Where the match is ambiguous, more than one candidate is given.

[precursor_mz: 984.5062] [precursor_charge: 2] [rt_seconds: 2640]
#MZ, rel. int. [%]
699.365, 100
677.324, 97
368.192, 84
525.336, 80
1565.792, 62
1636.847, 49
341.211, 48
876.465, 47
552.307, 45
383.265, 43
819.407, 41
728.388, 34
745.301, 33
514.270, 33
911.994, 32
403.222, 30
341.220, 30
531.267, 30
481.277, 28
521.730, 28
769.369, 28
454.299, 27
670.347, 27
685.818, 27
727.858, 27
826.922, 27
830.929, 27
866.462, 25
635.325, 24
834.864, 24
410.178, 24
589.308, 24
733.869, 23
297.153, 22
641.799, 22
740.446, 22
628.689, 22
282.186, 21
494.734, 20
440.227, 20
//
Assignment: LAVVAAGGTGGHMFPAQALAE
Estimated probability: 65%
Observed mass: 1966.998 Da
What each peak is: 341.220 (int. AVVA), 368.192 (int. PAQA), 383.265 (b(4)), 403.222 (y(4)), 454.299 (b(5)), 481.277 (int. PAQAL), 525.336 (b(6)), 635.325 (b(14) 2+), 699.365 (y(7)), 866.462 (b(19)-H2O 2+), 1565.792 (b(17)), 1636.847 (b(18))

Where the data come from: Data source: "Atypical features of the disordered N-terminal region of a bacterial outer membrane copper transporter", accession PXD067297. Species: Caulobacter vibrioides NA1000. Sample conditions: strain: NA1000; medium: PYE. Proteolysis: trypsin. Acquisition instrument: timsTOF Pro.